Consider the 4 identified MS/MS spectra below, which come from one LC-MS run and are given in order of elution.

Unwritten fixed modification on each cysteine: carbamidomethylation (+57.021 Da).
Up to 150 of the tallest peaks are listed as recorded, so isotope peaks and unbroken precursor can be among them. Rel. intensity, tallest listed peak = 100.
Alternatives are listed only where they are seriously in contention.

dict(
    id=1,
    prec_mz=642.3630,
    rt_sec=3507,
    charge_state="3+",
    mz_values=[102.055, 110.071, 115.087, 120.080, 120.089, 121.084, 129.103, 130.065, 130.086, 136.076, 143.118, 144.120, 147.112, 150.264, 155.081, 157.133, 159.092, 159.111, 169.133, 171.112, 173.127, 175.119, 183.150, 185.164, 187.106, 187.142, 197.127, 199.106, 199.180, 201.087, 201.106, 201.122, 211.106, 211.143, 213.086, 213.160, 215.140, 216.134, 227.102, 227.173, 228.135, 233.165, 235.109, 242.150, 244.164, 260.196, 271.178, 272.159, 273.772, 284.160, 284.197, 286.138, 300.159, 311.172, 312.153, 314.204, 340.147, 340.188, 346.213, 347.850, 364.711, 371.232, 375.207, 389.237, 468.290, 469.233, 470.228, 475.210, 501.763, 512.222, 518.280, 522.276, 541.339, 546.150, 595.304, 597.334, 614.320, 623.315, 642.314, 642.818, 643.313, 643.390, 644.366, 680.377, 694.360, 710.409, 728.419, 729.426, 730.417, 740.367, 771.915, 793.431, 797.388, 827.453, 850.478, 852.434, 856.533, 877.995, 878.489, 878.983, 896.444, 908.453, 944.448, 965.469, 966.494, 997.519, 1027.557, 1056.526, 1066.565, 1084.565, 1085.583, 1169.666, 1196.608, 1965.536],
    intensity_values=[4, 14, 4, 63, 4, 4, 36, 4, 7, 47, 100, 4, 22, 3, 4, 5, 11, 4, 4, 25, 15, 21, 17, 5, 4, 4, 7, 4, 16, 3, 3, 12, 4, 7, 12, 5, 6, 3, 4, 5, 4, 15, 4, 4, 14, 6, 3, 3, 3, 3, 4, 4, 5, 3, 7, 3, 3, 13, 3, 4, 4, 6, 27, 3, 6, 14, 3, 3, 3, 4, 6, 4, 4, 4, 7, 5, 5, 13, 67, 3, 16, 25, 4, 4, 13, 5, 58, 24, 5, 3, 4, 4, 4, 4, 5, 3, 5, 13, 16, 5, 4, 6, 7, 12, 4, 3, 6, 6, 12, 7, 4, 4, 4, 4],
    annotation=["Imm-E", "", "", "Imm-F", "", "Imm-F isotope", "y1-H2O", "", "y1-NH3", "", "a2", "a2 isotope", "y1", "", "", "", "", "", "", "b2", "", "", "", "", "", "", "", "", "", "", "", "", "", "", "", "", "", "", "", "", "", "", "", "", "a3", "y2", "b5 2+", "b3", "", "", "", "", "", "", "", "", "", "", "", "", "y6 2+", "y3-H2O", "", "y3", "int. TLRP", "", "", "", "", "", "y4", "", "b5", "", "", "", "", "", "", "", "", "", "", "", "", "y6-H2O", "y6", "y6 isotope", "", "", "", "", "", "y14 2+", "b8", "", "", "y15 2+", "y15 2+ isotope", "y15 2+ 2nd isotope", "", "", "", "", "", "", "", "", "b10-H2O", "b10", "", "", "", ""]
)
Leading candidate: GITLRPPDFSIPLEELK - secure
Precursor mass error: +0.1 ppm
Precursor neutral mass: 1924.067 Da
Stretches of unproven order: G1-I2, L4-R5, P6-D8, F9-S10, P12-L13

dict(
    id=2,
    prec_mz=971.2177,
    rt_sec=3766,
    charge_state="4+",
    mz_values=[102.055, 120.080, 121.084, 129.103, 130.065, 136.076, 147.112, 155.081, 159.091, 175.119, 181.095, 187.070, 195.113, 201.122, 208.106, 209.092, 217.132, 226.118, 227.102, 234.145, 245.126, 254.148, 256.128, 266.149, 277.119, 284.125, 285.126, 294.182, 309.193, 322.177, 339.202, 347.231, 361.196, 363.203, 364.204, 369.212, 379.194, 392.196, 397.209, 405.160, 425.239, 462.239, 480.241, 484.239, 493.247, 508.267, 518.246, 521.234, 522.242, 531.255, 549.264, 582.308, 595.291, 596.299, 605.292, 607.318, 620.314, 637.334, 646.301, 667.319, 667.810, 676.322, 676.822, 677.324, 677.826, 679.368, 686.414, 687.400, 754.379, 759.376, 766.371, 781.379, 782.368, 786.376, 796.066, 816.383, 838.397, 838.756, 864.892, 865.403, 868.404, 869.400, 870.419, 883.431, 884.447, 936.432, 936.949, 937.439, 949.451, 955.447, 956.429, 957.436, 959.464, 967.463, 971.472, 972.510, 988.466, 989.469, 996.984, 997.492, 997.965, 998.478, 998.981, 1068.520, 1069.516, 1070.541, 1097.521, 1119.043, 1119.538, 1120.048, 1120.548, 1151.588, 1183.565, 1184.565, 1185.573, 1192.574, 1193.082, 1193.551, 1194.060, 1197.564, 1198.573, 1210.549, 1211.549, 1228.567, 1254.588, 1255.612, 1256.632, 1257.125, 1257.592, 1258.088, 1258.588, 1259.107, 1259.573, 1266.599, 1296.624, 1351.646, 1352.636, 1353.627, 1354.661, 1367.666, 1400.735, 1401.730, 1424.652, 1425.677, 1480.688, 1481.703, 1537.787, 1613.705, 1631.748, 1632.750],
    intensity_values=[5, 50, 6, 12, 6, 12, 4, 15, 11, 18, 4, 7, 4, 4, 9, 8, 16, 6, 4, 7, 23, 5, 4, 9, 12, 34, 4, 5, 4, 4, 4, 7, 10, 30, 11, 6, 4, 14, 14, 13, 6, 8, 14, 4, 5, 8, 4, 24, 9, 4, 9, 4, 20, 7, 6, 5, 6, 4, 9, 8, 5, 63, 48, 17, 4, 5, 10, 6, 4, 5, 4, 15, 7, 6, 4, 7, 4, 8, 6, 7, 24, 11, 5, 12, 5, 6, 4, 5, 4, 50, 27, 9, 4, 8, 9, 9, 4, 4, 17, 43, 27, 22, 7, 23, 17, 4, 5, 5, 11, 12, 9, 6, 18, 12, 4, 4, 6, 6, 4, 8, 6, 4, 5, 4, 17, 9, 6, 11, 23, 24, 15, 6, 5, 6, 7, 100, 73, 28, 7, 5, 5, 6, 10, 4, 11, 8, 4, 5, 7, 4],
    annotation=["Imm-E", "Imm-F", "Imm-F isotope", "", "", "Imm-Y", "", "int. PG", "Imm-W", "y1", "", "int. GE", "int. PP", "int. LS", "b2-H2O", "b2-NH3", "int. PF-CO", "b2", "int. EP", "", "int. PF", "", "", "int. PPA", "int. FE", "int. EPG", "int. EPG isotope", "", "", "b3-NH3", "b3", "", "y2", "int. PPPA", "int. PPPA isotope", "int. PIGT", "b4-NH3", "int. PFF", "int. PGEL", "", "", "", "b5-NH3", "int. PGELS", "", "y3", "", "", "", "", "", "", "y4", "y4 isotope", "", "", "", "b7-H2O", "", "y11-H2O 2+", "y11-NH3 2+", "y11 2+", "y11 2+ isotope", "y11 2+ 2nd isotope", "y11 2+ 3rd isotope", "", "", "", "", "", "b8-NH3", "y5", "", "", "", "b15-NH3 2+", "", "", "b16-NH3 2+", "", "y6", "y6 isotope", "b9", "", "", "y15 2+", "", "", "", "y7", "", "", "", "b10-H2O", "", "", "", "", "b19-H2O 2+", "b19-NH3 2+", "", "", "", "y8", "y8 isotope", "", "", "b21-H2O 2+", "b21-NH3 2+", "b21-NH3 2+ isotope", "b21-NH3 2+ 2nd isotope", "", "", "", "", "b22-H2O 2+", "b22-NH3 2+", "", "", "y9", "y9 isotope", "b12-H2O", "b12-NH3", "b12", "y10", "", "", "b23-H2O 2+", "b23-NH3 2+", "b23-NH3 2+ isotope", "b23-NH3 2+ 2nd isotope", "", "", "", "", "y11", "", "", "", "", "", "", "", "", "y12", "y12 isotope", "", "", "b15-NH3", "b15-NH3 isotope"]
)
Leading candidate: QPIGTSAQSDKDYKEPPPAPFFEPGELSSWSFWR - probable
Precursor mass error: +1.1 ppm
Source protein: Aquaporin PIP1-1 (PIP1-1, P61837)
Precursor neutral mass: 3880.842 Da
Stretches of unproven order: Q1-P2, G4-S9, D10-D12, Y13-A19, P20-F22

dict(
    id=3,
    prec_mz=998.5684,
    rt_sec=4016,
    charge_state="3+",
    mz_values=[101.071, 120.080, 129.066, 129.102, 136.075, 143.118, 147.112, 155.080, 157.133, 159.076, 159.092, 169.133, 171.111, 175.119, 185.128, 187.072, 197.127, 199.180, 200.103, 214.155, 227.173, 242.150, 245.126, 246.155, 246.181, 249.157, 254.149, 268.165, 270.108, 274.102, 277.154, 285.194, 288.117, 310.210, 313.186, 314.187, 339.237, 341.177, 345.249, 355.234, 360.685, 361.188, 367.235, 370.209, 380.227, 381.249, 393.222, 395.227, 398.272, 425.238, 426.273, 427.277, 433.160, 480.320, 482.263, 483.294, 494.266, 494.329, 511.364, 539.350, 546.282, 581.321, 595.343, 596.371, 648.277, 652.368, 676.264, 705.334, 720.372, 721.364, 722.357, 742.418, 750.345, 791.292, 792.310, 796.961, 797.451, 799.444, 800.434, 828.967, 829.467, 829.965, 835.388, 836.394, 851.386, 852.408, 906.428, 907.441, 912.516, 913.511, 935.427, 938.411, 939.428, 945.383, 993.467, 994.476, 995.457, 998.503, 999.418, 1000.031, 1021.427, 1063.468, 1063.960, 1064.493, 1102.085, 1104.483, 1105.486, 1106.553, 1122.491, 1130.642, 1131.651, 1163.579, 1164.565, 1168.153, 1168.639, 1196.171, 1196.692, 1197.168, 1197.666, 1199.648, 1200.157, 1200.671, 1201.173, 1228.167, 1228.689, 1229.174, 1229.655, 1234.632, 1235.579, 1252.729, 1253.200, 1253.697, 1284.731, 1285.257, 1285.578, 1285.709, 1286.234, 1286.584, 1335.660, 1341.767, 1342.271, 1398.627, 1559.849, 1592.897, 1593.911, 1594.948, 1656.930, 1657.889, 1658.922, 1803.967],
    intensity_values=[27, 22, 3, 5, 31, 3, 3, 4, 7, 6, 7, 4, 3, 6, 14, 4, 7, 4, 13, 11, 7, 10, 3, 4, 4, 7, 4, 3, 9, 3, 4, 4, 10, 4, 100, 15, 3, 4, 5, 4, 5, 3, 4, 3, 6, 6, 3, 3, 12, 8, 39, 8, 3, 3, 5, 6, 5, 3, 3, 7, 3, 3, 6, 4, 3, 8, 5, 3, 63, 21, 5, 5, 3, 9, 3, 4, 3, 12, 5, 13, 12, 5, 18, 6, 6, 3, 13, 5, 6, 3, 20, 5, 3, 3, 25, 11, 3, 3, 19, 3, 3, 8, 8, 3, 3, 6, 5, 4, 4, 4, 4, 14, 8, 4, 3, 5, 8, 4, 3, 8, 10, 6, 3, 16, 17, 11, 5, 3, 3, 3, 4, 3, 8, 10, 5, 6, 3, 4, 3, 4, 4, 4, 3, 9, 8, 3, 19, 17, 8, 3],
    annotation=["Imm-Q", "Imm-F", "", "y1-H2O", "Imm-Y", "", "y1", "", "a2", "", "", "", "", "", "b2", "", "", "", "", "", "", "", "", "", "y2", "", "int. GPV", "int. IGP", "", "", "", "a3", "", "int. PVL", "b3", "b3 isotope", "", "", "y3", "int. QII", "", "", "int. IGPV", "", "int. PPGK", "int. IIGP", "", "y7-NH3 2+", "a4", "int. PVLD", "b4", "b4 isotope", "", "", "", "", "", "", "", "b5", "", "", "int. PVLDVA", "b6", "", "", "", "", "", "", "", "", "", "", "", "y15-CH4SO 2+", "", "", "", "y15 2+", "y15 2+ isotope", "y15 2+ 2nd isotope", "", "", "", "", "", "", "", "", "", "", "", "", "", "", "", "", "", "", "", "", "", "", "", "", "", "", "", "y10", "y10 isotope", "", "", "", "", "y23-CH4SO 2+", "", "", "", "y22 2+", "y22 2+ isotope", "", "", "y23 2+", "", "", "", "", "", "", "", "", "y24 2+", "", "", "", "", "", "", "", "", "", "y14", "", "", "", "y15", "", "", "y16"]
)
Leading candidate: IAQIIGPVLDVAFPPGKM[Oxidation]PNIYNALVVK - probable
Precursor mass error: +0.3 ppm
Source protein: ATP synthase subunit beta, chloroplastic (atpB, P19366)
Precursor neutral mass: 2992.683 Da
Stretches of unproven order: I1-A2, P7-A12, P15-M18, P19-L25

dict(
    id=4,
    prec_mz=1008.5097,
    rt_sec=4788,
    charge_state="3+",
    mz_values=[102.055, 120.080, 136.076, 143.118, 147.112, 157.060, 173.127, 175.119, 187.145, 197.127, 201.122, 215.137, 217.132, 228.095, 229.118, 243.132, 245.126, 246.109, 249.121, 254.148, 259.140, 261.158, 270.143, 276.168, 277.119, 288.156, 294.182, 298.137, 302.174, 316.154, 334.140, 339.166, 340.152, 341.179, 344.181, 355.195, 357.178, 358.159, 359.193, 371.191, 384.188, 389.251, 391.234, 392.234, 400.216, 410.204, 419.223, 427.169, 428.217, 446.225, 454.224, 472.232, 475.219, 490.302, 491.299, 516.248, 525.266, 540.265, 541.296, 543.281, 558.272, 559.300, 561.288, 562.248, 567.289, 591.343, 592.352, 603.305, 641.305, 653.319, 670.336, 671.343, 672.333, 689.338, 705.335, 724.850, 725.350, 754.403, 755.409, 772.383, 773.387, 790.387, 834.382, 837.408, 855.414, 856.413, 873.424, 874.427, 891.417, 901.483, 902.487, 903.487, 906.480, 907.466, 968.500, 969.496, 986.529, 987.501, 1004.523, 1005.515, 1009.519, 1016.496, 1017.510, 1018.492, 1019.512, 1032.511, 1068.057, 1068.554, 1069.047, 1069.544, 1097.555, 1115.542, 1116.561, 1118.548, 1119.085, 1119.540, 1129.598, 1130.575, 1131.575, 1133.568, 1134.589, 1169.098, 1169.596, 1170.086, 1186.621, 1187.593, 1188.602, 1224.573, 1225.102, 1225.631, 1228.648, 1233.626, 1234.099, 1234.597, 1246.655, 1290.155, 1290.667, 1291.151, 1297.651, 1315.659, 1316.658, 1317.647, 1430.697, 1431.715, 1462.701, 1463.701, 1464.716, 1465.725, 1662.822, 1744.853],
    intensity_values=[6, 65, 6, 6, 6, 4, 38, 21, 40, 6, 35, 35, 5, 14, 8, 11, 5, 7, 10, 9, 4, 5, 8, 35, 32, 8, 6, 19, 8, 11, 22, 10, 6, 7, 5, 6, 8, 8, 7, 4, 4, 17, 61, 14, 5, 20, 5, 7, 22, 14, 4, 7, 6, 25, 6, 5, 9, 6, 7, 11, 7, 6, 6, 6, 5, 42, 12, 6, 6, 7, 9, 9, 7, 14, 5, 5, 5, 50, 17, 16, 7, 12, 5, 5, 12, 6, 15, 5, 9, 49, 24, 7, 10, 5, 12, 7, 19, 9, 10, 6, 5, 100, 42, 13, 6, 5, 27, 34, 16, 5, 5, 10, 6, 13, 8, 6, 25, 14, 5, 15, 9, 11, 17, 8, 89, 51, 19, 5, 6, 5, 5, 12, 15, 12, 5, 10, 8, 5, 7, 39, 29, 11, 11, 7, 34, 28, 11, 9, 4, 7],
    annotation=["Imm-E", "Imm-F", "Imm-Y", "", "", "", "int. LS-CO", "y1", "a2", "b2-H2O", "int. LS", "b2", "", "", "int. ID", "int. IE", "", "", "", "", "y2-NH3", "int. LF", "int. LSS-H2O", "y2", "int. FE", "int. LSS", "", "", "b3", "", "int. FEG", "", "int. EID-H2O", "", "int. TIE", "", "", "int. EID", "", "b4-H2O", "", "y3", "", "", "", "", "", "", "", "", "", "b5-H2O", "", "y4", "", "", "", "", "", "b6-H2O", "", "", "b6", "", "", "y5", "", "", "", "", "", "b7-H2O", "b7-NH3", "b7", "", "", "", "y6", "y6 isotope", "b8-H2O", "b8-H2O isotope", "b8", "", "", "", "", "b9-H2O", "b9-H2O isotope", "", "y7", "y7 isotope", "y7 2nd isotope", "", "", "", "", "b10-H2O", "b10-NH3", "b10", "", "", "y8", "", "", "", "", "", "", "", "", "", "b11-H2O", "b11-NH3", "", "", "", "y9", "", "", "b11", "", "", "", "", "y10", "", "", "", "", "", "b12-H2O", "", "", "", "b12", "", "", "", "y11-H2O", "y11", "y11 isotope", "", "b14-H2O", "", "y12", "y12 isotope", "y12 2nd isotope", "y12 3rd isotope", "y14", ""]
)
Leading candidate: TLSSTAQTTIEIDSLFEGIDFYTTITR - secure
Precursor mass error: +1.7 ppm
Precursor neutral mass: 3022.507 Da
Stretches of unproven order: T1-L2, S4-A6, T9-I10, S14-L15

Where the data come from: The specimen is from Arabidopsis thaliana. The study asks how heat stress changes the nuclear proteome of Arabidopsis seedlings. Nuclei were isolated from 15-day-old Col-0 seedlings at 22 °C, after 37 °C for 4 h or 24 h, and after 24 h recovery at 22 °C, with three biological replicates each, and analysed by label-free quantification. Conditions of this sample: strain: Col-0; material: seedling nuclei; time: 15-day-old seedlings; medium: MS medium with 1% sucrose; extract: nuclear protein extract. The proteins were cleaved with trypsin. The peptides were measured on Q Exactive Plus.